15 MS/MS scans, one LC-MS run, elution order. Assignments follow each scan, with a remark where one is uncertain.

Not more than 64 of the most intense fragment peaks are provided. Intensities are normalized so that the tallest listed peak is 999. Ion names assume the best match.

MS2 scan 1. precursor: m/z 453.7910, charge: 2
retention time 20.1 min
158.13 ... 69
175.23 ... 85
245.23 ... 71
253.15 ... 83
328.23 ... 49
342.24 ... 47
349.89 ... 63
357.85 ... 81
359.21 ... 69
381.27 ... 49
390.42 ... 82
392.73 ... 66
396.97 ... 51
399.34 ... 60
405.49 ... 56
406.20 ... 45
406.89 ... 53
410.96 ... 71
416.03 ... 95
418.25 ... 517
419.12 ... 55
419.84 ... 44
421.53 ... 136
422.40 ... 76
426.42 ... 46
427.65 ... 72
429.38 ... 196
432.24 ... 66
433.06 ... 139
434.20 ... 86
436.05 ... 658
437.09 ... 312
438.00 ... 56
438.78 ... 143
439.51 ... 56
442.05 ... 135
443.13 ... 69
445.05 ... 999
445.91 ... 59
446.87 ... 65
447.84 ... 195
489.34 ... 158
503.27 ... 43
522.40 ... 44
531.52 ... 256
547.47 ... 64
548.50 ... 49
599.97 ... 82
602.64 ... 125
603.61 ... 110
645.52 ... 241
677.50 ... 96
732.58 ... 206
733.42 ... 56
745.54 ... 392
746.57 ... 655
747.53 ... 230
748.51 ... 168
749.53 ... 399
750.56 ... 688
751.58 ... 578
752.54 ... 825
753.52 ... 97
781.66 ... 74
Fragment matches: none
Matches: none found

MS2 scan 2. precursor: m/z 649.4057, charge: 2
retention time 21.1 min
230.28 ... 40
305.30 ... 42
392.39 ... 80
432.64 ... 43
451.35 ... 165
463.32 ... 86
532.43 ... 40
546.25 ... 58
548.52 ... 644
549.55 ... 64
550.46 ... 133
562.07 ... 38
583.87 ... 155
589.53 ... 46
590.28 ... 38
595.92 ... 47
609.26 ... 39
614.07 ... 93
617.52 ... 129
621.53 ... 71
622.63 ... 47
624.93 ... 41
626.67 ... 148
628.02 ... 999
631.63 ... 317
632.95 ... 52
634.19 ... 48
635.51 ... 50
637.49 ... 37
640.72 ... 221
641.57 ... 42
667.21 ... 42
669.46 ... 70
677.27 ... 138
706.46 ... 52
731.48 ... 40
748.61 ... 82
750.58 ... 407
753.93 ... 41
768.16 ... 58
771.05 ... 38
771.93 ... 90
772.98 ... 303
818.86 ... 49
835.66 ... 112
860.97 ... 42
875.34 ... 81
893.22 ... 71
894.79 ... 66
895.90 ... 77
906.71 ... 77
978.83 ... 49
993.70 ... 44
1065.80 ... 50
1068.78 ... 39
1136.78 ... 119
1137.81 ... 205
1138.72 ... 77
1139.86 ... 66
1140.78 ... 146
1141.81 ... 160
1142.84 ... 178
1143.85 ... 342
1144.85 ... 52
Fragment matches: y1+ at 451.35; y2+ at 548.52; y4+ at 748.61; y5+ at 835.66; y6+ at 906.71; b1+ at 392.39; b2+ at 463.32; b3+ at 550.46; b5+ at 750.58; b3-H2O+ at 532.43; a4+ at 621.53; y3-H2O+ or b4-H2O+ at 631.63; parent-H2O++ at 640.72; y2+ iso1 at 549.55
Matches:
1. [TMTpro]-SASVTPK[TMTpro] | 50%

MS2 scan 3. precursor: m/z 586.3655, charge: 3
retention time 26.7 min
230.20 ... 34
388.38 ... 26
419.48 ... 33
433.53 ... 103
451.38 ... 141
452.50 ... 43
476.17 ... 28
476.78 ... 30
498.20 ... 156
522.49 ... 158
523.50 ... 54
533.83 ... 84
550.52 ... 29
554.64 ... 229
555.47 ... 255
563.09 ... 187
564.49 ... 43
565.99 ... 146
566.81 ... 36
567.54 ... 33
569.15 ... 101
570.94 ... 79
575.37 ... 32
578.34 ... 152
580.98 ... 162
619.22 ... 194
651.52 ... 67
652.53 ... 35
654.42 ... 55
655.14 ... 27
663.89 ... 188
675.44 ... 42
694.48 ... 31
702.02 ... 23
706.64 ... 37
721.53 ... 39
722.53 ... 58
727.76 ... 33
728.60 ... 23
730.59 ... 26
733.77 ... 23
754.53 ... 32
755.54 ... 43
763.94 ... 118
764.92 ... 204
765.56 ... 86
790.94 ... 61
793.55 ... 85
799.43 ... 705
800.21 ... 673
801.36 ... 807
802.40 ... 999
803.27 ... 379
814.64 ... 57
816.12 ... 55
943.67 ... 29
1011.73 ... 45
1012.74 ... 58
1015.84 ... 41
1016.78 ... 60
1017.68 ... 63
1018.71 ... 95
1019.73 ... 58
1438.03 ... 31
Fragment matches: none
Matches: unassigned

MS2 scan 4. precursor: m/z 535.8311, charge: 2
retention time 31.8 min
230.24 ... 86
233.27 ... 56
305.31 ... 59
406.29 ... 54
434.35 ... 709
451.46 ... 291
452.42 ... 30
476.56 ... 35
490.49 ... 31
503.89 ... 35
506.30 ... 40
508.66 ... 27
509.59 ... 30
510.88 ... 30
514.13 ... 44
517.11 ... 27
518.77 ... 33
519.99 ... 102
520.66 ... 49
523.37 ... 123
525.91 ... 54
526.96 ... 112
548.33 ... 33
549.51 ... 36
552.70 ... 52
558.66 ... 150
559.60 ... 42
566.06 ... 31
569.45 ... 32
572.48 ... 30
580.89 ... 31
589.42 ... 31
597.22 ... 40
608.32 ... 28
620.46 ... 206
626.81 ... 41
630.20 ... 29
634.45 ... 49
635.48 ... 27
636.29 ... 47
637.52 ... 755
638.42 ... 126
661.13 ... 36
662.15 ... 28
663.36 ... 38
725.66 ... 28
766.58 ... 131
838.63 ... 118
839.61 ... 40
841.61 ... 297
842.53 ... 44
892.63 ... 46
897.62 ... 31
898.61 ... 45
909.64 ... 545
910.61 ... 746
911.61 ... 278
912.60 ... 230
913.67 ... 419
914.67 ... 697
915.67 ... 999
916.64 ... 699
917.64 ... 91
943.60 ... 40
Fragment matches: parent-H2O++ at 526.96
Matches:
1. [TMTpro]-GAHLRGR | 30%

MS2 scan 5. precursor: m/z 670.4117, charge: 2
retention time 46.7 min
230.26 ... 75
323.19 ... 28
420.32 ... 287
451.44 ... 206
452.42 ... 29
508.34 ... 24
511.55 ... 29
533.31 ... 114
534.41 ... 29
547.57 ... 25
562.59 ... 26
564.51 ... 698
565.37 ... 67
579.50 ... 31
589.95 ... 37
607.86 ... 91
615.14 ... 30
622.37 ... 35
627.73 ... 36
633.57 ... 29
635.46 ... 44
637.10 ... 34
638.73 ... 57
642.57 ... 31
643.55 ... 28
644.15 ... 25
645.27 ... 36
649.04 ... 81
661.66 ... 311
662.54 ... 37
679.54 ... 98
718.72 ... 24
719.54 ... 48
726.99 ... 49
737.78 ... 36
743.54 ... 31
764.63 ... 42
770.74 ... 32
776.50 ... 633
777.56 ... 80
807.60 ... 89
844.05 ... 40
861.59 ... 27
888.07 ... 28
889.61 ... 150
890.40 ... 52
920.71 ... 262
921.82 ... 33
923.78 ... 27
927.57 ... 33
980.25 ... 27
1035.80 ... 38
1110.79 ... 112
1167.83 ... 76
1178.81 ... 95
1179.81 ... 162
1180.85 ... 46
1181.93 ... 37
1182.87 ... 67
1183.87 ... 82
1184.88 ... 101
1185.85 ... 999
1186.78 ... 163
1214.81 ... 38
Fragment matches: y1+ at 451.44; y2+ at 508.34; y5+ at 807.60; y6+ at 920.71; b1+ at 420.32; b2+ at 533.31; b4+ at 719.54; b6+ at 889.61; a6+ at 861.59; parent-H2O++ at 661.66; y1+ iso1 at 452.42; b2+ iso1 at 534.41; y6+ iso1 at 921.82
Matches:
1. [TMTpro]-DLEGIGK[TMTpro] | 55%
2. [TMTpro]-DLGVEAK[TMTpro] | 10%

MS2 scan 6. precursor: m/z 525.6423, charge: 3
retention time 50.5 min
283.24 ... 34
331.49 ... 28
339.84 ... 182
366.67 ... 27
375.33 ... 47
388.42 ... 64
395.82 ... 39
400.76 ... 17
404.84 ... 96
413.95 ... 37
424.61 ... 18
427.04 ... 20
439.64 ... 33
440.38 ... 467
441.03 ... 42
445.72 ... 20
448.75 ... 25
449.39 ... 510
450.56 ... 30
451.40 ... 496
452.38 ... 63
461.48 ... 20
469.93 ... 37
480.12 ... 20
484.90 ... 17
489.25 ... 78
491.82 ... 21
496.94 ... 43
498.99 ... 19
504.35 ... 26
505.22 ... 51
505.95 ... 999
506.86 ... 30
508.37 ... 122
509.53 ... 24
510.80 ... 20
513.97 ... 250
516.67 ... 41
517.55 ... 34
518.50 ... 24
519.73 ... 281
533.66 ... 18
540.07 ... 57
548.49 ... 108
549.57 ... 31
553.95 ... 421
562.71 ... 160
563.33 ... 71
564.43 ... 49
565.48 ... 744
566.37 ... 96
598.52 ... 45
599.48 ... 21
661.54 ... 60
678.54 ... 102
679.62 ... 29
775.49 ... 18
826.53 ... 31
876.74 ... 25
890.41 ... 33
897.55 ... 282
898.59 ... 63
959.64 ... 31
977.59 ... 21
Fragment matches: y1+ at 451.40; y2+ at 565.48; y3+ at 678.54; y3++ at 339.84; y4++ at 375.33; b5+ at 826.53; b6+ at 897.55; b6++ at 449.39; b7++ at 505.95; b8++ at 562.71; y2-NH3+ at 548.49; b5-H2O++ at 404.84; b6-H2O++ at 440.38; b8-H2O++ at 553.95; parent-H2O+++ at 519.73; y1+ iso1 at 452.38; y2-NH3+ iso1 at 549.57; y2+ iso1 at 566.37; y3+ iso1 at 679.62; b6+ iso1 at 898.59
Matches:
1. [TMTpro]-GFDTTAINK[TMTpro] | 70%

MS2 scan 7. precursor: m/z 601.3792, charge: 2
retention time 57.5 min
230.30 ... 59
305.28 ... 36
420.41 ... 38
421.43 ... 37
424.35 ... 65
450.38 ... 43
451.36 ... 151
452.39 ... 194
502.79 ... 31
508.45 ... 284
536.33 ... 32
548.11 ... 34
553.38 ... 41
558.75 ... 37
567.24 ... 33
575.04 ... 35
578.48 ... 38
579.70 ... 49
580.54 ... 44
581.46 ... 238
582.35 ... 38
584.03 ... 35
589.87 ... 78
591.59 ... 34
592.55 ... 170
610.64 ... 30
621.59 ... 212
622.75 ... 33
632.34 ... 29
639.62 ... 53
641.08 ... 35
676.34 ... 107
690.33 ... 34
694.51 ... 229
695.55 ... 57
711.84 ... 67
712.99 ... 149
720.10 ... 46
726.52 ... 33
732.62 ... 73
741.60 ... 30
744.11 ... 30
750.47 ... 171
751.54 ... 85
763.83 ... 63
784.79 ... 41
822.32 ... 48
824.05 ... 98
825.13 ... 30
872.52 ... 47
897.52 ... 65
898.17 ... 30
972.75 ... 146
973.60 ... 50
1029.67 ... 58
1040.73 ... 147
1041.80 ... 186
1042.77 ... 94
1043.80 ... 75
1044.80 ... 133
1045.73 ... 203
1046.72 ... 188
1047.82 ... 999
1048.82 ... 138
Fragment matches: none
Matches: none found

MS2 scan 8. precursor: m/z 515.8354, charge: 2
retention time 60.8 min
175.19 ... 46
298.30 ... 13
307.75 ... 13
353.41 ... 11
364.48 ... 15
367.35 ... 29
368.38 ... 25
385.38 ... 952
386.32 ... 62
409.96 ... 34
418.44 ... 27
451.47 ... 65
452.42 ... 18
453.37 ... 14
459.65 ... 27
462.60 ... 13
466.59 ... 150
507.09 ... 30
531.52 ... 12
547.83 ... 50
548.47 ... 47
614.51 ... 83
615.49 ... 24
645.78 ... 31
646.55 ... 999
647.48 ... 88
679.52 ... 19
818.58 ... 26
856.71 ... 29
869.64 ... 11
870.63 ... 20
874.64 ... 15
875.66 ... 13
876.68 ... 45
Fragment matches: none
Matches: no reliable match

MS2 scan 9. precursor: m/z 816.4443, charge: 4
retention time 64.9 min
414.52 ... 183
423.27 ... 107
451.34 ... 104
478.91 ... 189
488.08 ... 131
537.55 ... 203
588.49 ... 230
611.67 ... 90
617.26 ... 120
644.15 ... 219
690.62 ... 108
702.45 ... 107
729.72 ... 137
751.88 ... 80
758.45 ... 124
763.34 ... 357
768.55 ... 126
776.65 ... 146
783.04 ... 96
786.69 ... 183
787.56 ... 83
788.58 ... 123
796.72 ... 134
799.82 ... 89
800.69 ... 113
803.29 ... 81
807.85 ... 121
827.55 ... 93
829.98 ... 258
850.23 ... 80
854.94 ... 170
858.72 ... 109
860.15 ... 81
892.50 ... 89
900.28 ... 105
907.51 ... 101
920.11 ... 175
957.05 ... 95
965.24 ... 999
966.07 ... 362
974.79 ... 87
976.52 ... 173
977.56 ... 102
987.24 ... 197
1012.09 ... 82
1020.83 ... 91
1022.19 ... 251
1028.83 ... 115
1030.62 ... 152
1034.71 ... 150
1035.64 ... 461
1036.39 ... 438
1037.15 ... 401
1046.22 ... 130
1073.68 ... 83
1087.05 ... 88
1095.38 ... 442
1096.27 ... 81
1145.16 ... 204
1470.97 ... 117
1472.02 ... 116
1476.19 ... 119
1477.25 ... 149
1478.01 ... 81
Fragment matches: none
Matches: no reliable match

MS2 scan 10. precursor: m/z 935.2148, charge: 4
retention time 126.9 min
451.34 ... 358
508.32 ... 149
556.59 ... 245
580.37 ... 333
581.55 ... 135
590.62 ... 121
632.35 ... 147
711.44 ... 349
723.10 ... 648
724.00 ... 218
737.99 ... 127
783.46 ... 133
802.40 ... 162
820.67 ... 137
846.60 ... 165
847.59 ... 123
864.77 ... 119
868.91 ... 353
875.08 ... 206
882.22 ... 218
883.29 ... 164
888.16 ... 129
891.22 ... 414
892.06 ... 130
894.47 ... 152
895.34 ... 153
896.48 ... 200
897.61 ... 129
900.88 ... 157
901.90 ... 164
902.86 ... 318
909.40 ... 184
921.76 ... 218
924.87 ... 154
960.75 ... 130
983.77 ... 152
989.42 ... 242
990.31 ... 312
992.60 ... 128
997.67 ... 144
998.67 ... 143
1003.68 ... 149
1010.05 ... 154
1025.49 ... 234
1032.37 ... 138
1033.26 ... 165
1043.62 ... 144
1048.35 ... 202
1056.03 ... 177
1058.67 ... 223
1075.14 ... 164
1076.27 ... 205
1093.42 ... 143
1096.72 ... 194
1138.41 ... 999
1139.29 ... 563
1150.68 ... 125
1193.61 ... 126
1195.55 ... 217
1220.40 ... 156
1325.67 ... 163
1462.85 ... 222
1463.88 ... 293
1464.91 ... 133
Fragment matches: none
Matches: no peptide assigned

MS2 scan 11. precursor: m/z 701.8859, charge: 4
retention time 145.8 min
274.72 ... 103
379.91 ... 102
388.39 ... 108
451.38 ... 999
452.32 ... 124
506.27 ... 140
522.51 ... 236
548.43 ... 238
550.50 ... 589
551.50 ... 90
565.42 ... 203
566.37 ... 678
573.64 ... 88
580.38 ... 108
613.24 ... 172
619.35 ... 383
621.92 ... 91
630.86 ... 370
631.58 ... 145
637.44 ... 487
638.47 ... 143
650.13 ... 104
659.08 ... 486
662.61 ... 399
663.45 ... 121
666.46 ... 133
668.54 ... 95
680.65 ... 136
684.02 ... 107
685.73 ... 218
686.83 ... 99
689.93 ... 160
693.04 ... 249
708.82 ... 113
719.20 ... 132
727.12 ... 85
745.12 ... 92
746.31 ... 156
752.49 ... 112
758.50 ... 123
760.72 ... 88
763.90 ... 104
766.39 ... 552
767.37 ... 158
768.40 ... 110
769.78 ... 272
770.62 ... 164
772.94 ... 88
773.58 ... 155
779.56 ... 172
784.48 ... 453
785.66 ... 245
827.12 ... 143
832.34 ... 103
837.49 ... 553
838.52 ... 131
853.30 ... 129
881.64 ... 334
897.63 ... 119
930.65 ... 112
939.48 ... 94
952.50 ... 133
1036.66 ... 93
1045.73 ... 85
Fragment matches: y1+ at 451.38; y2+ at 550.50; y4+ at 784.48; y8++ at 630.86; y10++ at 745.12; y12++ at 853.30; y13++ at 881.64; b4+ at 758.50; b6+ at 930.65; b10++ at 659.08; b12++ at 772.94; y1+ iso1 at 452.32; y2+ iso1 at 551.50; y4+ iso1 at 785.66
Matches:
1. [TMTpro]-QILVGDIGDTVEDPYTSFVK[TMTpro] | 85%
Share of listed intensity explained: 32% | Stretches of unproven order: Q1-V4, G5-D6, D9-T10, V11-E12, D13-T16, S17-F18

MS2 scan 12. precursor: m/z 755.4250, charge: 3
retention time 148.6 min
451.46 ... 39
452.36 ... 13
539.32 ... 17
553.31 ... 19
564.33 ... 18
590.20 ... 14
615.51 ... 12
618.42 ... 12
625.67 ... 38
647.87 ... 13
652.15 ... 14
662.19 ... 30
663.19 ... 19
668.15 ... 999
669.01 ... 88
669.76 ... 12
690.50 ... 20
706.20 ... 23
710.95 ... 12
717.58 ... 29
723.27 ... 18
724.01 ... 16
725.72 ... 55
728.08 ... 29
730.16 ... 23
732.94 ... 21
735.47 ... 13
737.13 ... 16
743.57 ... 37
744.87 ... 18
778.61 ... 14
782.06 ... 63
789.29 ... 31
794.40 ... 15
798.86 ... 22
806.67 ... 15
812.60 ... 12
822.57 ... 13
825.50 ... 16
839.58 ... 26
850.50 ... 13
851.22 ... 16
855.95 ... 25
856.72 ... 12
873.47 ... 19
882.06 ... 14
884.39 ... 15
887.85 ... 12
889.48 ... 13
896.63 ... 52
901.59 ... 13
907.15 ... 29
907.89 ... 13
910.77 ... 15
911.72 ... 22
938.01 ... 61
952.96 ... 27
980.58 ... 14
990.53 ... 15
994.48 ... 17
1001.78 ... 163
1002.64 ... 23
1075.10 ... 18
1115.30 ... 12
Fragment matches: none
Matches: no confident match

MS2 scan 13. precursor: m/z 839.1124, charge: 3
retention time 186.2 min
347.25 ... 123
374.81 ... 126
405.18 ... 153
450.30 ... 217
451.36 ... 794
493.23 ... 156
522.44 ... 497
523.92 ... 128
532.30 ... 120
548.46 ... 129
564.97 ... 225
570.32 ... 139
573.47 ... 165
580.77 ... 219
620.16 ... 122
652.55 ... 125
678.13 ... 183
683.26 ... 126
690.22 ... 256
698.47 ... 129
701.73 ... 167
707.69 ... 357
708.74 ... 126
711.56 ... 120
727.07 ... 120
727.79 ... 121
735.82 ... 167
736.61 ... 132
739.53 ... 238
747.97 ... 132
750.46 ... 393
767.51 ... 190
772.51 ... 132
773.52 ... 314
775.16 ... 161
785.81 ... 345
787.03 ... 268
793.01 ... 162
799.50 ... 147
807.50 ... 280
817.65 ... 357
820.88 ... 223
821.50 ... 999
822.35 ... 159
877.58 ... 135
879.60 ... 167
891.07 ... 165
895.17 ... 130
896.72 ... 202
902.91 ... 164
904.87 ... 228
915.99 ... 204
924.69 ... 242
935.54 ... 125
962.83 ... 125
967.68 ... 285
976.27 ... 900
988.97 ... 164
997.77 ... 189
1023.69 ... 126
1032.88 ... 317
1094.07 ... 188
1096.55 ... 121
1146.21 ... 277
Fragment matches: none
Matches: unidentified

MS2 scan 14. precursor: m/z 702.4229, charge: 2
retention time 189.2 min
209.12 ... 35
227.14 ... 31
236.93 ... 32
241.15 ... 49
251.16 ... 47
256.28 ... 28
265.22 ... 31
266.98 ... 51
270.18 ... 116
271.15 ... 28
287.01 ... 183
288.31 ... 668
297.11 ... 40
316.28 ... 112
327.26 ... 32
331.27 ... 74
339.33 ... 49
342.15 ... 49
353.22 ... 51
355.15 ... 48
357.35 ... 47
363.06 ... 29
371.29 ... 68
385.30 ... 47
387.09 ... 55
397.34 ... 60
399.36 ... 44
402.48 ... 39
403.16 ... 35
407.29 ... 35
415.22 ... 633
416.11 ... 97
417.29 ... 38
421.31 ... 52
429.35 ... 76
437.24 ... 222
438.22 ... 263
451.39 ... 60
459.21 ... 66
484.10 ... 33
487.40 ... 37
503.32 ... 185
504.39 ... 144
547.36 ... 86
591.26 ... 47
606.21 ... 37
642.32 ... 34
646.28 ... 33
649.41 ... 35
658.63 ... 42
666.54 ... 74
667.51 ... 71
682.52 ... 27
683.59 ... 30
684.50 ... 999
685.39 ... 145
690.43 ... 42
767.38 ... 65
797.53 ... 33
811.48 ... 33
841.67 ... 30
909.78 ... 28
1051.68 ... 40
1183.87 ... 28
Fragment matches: none
Matches: no peptide assigned

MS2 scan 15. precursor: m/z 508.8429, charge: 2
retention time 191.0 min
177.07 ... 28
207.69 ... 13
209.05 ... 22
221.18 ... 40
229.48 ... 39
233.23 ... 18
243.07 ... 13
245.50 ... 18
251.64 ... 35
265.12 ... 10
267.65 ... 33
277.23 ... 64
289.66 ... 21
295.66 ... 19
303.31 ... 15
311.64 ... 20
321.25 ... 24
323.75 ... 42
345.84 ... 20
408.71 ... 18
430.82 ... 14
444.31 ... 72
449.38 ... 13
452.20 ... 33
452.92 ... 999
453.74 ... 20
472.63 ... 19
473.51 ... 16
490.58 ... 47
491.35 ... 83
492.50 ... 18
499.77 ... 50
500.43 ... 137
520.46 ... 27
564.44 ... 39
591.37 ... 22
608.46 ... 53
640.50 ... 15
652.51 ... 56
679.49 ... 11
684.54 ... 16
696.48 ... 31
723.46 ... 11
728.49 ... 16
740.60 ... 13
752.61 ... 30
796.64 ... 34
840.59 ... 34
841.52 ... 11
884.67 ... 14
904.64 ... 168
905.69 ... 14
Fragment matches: none
Matches: not identified

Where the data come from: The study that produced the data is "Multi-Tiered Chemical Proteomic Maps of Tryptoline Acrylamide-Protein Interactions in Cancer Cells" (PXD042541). Organism of origin: Homo sapiens. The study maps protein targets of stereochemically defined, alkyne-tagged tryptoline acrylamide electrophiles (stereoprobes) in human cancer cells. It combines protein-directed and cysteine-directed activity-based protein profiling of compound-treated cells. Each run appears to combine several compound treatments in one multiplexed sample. Sample conditions: strain: Ramos; material: cells. Cleavage enzyme: trypsin. Fragmentation by CID. Low-resolution MS/MS; allow 0.5 m/z on fragment masses.